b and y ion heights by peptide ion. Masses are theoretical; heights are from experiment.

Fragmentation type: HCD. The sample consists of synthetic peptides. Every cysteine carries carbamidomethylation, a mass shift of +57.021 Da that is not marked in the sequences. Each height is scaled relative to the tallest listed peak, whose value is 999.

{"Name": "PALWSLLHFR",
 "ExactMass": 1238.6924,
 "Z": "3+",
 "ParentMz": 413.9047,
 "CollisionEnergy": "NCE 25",
 "m_z": [169.097, 175.119, 230.127, 282.181, 286.669, 322.187, 343.211, 386.727, 459.246, 468.261, 479.767, 536.309, 555.293, 571.827, 572.330, 668.377, 685.414, 772.446, 958.526],
 "rel_int": [487, 94, 309, 163, 134, 314, 81, 158, 959, 42, 768, 641, 221, 630, 999, 113, 206, 708, 298],
 "ion": ["b2", "y1", "y3++", "b3", "y4++", "y2", "y5++", "y6++", "y3", "b4", "y7++", "y8++", "b5", "y9++", "y4", "b6", "y5", "y6", "y7"]}

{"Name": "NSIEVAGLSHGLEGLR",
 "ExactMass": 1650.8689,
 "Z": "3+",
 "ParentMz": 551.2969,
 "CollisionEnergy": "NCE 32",
 "m_z": [175.119, 202.082, 288.203, 315.166, 345.224, 391.219, 434.735, 444.209, 474.267, 491.277, 519.788, 543.277, 555.307, 587.351, 604.841, 614.314, 644.373, 669.362, 725.904, 769.420, 781.432, 868.464, 981.548, 1038.569, 1109.606, 1208.675, 1337.717],
 "rel_int": [109, 463, 14, 249, 142, 192, 232, 69, 75, 83, 517, 13, 999, 75, 693, 6, 457, 914, 325, 67, 283, 435, 68, 208, 181, 47, 11],
 "ion": ["y1", "b2", "y2", "b3", "y3", "y7++", "y8++", "b4", "y4", "y9++", "y10++", "b5", "y11++", "y5", "y12++", "b6", "y6", "y13++", "y14++", "y15++", "y7", "y8", "y9", "y10", "y11", "y12", "y13"]}

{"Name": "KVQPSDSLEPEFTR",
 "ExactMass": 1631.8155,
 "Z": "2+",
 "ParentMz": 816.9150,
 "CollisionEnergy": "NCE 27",
 "m_z": [175.119, 228.171, 276.167, 356.229, 423.235, 453.282, 540.314, 552.278, 639.304, 649.330, 655.341, 703.333, 742.373, 752.868, 778.373, 855.457, 891.457, 978.489, 984.500, 1093.516, 1180.548, 1210.595, 1277.601, 1357.663, 1405.659, 1458.711, 1504.728],
 "rel_int": [34, 54, 23, 402, 60, 7, 12, 5, 126, 406, 130, 153, 14, 21, 114, 22, 54, 202, 108, 41, 58, 25, 999, 8, 77, 11, 66],
 "ion": ["y1", "b2", "y2", "b3", "y3", "b4", "b5", "y4", "y11++", "y5", "b6", "y12++", "b7", "y13++", "y6", "b8", "y7", "y8", "b9", "y9", "y10", "b11", "y11", "b12", "y12", "b13", "y13"]}

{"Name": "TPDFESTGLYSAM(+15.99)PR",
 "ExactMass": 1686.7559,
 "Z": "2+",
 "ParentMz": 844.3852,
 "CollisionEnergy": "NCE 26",
 "m_z": [175.119, 199.108, 272.172, 314.135, 419.207, 461.203, 490.244, 577.276, 590.246, 677.278, 687.822, 740.340, 778.325, 793.861, 853.424, 910.445, 948.431, 1011.493, 1098.525, 1111.494, 1198.526, 1227.567, 1269.563, 1374.636, 1416.599, 1489.663],
 "rel_int": [32, 229, 310, 457, 159, 438, 139, 533, 667, 203, 32, 740, 52, 593, 230, 783, 196, 501, 999, 103, 32, 604, 48, 265, 65, 230],
 "ion": ["y1", "b2", "y2", "b3", "y3", "b4", "y4", "y5", "b5", "b6", "y12++", "y6", "b7", "y14++", "y7", "y8", "b9", "y9", "y10", "b10", "b11", "y11", "b12", "y12", "b13", "y13"]}

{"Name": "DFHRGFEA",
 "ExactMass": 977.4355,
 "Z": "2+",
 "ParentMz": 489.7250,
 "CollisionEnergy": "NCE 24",
 "m_z": [219.098, 263.103, 358.677, 380.680, 400.162, 432.212, 445.201, 556.263, 579.289, 613.284, 716.347, 760.353, 889.395],
 "rel_int": [34, 35, 470, 116, 72, 338, 999, 54, 113, 19, 249, 124, 41],
 "ion": ["y2", "b2", "y6++", "b6++", "b3", "y7++", "b7++", "b4", "y5", "b5", "y6", "b6", "b7"]}

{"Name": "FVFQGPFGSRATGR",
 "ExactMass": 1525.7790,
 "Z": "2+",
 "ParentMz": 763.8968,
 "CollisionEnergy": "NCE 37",
 "m_z": [175.119, 247.144, 394.213, 404.225, 474.754, 503.265, 567.294, 640.828, 690.363, 1005.522, 1280.649],
 "rel_int": [463, 999, 128, 157, 156, 188, 168, 362, 144, 105, 83],
 "ion": ["y1", "b2", "b3", "y4", "y9++", "y10++", "y11++", "y12++", "y13++", "y10", "y12"]}

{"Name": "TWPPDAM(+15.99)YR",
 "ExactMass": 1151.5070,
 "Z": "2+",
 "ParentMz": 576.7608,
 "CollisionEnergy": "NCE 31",
 "m_z": [175.119, 288.134, 384.671, 433.197, 556.255, 671.282, 768.334, 865.387],
 "rel_int": [31, 153, 188, 999, 48, 46, 235, 314],
 "ion": ["y1", "b2", "y6++", "y7++", "y4", "y5", "y6", "y7"]}

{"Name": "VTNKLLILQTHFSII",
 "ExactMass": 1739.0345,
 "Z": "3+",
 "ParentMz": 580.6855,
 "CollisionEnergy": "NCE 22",
 "m_z": [132.102, 201.123, 245.186, 391.760, 443.261, 448.302, 479.286, 479.771, 631.385, 669.429, 704.919, 717.393, 748.435, 770.466, 782.513, 804.977, 820.990, 845.452, 958.536],
 "rel_int": [555, 33, 999, 32, 29, 27, 23, 25, 33, 66, 47, 32, 418, 37, 95, 357, 29, 75, 29],
 "ion": ["y1", "b2", "y2", "b7++", "b4", "b8++", "y4", "y8++", "b11++", "b6", "b12++", "y6", "b13++", "y13++", "b7", "b14++", "y14++", "y7", "y8"]}

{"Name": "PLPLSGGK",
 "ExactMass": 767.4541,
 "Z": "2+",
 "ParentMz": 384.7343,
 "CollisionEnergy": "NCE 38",
 "m_z": [147.113, 204.134, 211.144, 261.156, 348.188, 461.272, 558.325],
 "rel_int": [999, 357, 876, 330, 884, 294, 471],
 "ion": ["y1", "y2", "b2", "y3", "y4", "y5", "y6"]}

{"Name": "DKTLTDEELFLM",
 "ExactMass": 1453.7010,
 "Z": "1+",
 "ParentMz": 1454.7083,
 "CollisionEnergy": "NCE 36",
 "m_z": [244.129, 263.142, 345.177, 410.211, 458.261, 523.295, 559.309, 652.337, 674.336, 803.378, 896.407, 932.421, 1045.505, 1192.573],
 "rel_int": [686, 114, 806, 116, 696, 163, 470, 64, 833, 644, 205, 999, 597, 229],
 "ion": ["b2", "y2", "b3", "y3", "b4", "y4", "b5", "y5", "b6", "b7", "y7", "b8", "b9", "b10"]}

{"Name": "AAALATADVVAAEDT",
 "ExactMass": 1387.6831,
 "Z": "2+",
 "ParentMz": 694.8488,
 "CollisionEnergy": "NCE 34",
 "m_z": [120.066, 143.081, 214.119, 235.092, 327.203, 398.240, 499.287, 570.325, 685.352, 784.420],
 "rel_int": [558, 828, 999, 473, 554, 200, 185, 120, 318, 244],
 "ion": ["y1", "b2", "b3", "y2", "b4", "b5", "b6", "b7", "b8", "b9"]}

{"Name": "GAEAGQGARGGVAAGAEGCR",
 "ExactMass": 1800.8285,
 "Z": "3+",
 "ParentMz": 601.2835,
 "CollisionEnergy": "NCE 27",
 "m_z": [129.066, 175.119, 258.108, 325.140, 329.146, 360.658, 386.167, 392.171, 396.177, 399.696, 456.718, 506.252, 514.226, 521.214, 541.771, 577.289, 580.783, 592.251, 605.800, 616.302, 641.318, 644.812, 649.272, 708.842, 720.309, 737.352, 772.871, 791.346, 837.392, 912.428, 1004.458, 1011.497, 1082.534],
 "rel_int": [201, 14, 249, 18, 134, 73, 47, 129, 75, 14, 37, 108, 23, 120, 124, 91, 46, 118, 37, 54, 30, 430, 516, 180, 296, 999, 748, 208, 246, 67, 20, 87, 43],
 "ion": ["b2", "y1", "b3", "y6++", "b4", "y7++", "b5", "y3", "y8++", "b9++", "b11++", "b12++", "b6", "y4", "b13++", "b14++", "y12++", "y5", "b15++", "y13++", "b16++", "y14++", "y6", "y15++", "y7", "y16++", "y17++", "y8", "y18++", "b11", "y11", "b12", "b13"]}